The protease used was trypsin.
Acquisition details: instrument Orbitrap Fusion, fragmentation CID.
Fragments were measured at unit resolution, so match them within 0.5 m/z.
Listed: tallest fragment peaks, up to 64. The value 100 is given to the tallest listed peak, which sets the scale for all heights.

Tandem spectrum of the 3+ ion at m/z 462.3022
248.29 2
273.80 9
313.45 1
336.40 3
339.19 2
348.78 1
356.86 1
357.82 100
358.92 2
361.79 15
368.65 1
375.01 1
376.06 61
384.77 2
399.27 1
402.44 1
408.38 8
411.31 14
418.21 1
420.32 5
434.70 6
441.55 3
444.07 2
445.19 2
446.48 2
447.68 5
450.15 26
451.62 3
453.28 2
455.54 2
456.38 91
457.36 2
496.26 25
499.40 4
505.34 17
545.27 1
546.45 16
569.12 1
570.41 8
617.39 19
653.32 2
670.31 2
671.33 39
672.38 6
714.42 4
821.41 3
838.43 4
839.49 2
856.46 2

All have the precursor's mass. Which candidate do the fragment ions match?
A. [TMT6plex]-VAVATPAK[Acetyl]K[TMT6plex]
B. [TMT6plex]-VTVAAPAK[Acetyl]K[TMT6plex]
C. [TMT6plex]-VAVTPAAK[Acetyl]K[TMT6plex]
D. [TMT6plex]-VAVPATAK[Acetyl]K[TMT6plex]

Option A, [TMT6plex]-VAVATPAK[Acetyl]K[TMT6plex]. Looking at matched b and y ions, we get 13 for A, 10 for B, 8 for C and 8 for D.

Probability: 99%
Identified fragments: {"376.06": "y1 +K[TMT6plex]", "546.45": "y2 +K[Acetyl]", "273.80": "y2^2", "617.39": "y3 +A", "714.42": "y4 +P", "357.82": "y4^2", "408.38": "y5^2 +T", "499.40": "b3 +[TMT6plex]-VAV", "570.41": "b4 +A", "671.33": "b5 +T", "336.40": "b5^2", "384.77": "b6^2 +P", "420.32": "b7^2 +A", "505.34": "b8^2 +K[Acetyl]", "434.70": "y6-H2O^2", "821.41": "b7-H2O", "411.31": "b7-H2O^2", "496.26": "b8-H2O^2", "456.38": "parent-H2O^3", "672.38": "b5 M+1"}